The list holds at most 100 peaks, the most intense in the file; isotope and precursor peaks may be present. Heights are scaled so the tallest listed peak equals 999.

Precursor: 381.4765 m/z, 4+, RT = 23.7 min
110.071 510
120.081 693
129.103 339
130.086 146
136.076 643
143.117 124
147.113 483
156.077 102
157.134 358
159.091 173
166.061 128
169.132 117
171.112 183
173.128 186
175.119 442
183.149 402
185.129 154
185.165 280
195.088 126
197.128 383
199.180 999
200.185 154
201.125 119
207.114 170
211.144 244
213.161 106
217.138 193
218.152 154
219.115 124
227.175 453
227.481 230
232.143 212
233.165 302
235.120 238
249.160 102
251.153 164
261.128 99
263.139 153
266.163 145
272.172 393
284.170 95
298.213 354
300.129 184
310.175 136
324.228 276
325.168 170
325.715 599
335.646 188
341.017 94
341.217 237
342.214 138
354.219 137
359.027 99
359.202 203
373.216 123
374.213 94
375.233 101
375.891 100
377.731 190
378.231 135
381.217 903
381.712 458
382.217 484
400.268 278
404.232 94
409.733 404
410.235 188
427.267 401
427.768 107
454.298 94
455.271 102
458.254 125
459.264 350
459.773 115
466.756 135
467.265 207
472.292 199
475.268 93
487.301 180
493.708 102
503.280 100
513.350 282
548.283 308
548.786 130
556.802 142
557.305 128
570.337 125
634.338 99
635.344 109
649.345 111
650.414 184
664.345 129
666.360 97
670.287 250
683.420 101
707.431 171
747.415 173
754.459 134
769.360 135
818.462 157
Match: LLALYNQGHIKPR
How sure: firm
Molecular formula: C70H115N21O17
Theoretical neutral mass: 1521.8780 Da
Mass error: -0.7 ppm
Explained intensity: 31%
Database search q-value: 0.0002
Protein: Synaptic vesicle membrane protein VAT-1 homolog (VAT1, F1MUP9)
Location: 354-366
Species: Bos taurus
Observed mass: 1521.877 Da
Order taken from the database: N6-Q7
Ion assignments:
m/z 110.071: Imm-H
m/z 136.076: Imm-Y
m/z 175.119: y1
m/z 199.180: a2
m/z 200.185: a2 isotope
m/z 227.175: b2
m/z 272.172: y2
m/z 298.213: b3
m/z 300.129: internal NQG
m/z 354.219: y6++
m/z 400.268: y3
m/z 409.733: y7-NH3++
m/z 410.235: y7-NH3++ isotope
m/z 466.756: y8-NH3++
m/z 475.268: y8++
m/z 513.350: y4
m/z 548.283: y9-NH3++
m/z 548.786: y9-NH3++ isotope
m/z 556.802: y9++
m/z 557.305: y9++ isotope
m/z 650.414: y5
m/z 707.431: y6
m/z 818.462: y7-NH3
Likely interfering peptide: LIVALM[+15.9949]KPSR (3+), giving y3 359.202, y4 487.301, y5 634.338, y6 747.415

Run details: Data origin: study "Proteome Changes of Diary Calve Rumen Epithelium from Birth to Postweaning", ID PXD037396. Derived from Bos taurus. The sample: strain: Holstein; material: rumen epithelium. The proteins were cleaved with trypsin. Instrument: Q Exactive HF, HCD.